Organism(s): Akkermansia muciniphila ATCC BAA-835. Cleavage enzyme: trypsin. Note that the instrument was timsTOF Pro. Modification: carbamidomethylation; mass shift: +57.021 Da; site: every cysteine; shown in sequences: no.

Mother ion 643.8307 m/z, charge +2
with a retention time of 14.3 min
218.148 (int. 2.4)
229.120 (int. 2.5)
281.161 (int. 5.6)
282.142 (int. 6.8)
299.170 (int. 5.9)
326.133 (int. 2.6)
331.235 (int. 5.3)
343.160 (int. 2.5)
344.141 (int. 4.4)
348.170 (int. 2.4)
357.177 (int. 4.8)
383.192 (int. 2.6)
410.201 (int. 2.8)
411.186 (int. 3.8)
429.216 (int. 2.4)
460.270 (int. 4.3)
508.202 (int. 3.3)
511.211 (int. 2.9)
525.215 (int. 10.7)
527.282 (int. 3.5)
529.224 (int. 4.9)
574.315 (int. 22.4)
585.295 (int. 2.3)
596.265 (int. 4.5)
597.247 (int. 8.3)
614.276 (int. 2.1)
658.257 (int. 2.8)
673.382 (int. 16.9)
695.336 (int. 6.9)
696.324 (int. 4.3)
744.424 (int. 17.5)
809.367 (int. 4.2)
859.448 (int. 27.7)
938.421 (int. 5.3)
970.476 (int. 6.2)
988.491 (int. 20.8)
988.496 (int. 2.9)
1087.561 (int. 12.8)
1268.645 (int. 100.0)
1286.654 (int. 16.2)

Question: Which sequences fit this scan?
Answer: QAVEDAVNEIAK
Certainty: high, 99%

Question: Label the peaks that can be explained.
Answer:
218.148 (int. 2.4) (y2+)
229.120 (int. 2.5) (int VE)
281.161 (int. 5.6) (b3-H2O+)
282.142 (int. 6.8) (b3-NH3+)
299.170 (int. 5.9) (b3+)
326.133 (int. 2.6) (int VED-H2O)
331.235 (int. 5.3) (y3+)
343.160 (int. 2.5) (int VNE)
344.141 (int. 4.4) (int VED)
348.170 (int. 2.4) (?)
357.177 (int. 4.8) (int NEI)
383.192 (int. 2.6) (?)
410.201 (int. 2.8) (b4-H2O+)
411.186 (int. 3.8) (b4-NH3+)
429.216 (int. 2.4) (?)
460.270 (int. 4.3) (y4+)
508.202 (int. 3.3) (?)
511.211 (int. 2.9) (?)
525.215 (int. 10.7) (?)
527.282 (int. 3.5) (?)
529.224 (int. 4.9) (?)
574.315 (int. 22.4) (y5+)
585.295 (int. 2.3) (?)
596.265 (int. 4.5) (b6-H2O+)
597.247 (int. 8.3) (b6-NH3+)
614.276 (int. 2.1) (b6+)
658.257 (int. 2.8) (?)
673.382 (int. 16.9) (y6+)
695.336 (int. 6.9) (b7-H2O+)
696.324 (int. 4.3) (b7-NH3+)
744.424 (int. 17.5) (y7+)
809.367 (int. 4.2) (b8-H2O+)
859.448 (int. 27.7) (y8+)
938.421 (int. 5.3) (b9-H2O+)
970.476 (int. 6.2) (y9-H2O+)
988.491 (int. 20.8) (?)
988.496 (int. 2.9) (y9+)
1087.561 (int. 12.8) (y10+)
1268.645 (int. 100.0) (?)
1286.654 (int. 16.2) (parent+)

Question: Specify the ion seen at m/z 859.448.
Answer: The ion y8+ gives the peak at m/z 859.448; it corresponds to the last 8 residues (DAVNEIAK), charge 1+.

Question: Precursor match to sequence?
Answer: The theoretical value, m/z 643.8330, yields a relative error of -3.5 ppm.